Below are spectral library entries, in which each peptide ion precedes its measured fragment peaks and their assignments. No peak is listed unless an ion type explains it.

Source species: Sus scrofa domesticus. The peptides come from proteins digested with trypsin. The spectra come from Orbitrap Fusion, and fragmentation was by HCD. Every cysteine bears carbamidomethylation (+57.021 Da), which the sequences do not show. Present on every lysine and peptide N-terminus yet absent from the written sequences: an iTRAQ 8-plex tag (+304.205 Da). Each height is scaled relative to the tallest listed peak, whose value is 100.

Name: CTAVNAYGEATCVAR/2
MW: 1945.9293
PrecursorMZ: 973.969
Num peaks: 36
133.043 10 C(cam) immonium
136.076 14 Y immonium
158.093 11 y(1)-NH3
175.119 77 y(1)
229.130 10 y(2)-NH3
246.156 16 y(2)
333.122 11 internal-ATC
345.228 13 y(3)
432.193 10 internal-ATCV
437.242 36 a(1)
465.238 100 b(1)
505.255 15 y(4)
538.290 15 a(2)
548.276 21 b(2)-H2O
566.286 55 b(2)
606.304 17 y(5)
609.330 26 a(3)
619.311 21 b(3)-H2O
637.324 99 b(3)
677.341 68 y(6)
708.399 17 a(4)
736.393 49 b(4)
806.379 16 y(7)
850.438 56 b(5)
863.404 61 y(8)
921.470 47 b(6)
965.458 23 precursor-NH3++
1026.467 60 y(9)
1084.529 18 b(7)
1097.506 59 y(10)
1194.517 20 y(11)-NH3
1211.550 100 y(11)
1270.597 10 b(9)
1310.616 55 y(12)
1381.652 51 y(13)
1482.703 71 y(14)
Confidence: 0.99

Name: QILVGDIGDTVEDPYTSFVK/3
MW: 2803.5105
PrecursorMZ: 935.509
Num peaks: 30
136.076 34 Y immonium
157.096 10 internal-VG
201.123 13 internal-TV
217.082 8 internal-DT
229.118 15 internal-DI
233.129 46 internal-PY-CO
261.123 25 internal-PY
286.140 11 internal-GDI
305.208 27 cleaved tag
433.267 80 b(1)
451.313 100 y(1)
518.358 8 a(2)
546.352 75 b(2)
550.381 64 y(2)
659.441 82 b(3)
697.449 34 y(3)
758.504 79 b(4)
784.482 38 y(4)
815.520 9 b(5)
885.540 32 y(5)
930.552 97 b(6)
1043.629 24 b(7)
1048.588 13 y(6)
1100.652 12 b(8)
1145.650 45 y(7)
1215.683 17 b(9)
1260.659 10 y(8)
1298.712 18 b(10)-H2O
1316.727 13 b(10)
1389.725 8 y(9)
Confidence: 0.99

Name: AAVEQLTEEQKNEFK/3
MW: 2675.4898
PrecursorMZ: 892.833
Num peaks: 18
348.248 8 a(1)
376.244 100 b(1)
419.288 11 a(2)
447.283 76 b(2)
451.313 50 y(1)
518.354 12 a(3)
546.350 54 b(3)
598.382 25 y(2)
675.393 40 b(4)
692.419 7 y(6)-H2O++
727.425 11 y(3)
803.453 46 b(5)
841.470 25 y(4)
916.539 22 b(6)
1017.585 8 b(7)
1146.626 8 b(8)
1151.125 7 y(14)++
1275.664 7 b(9)
Confidence: 0.99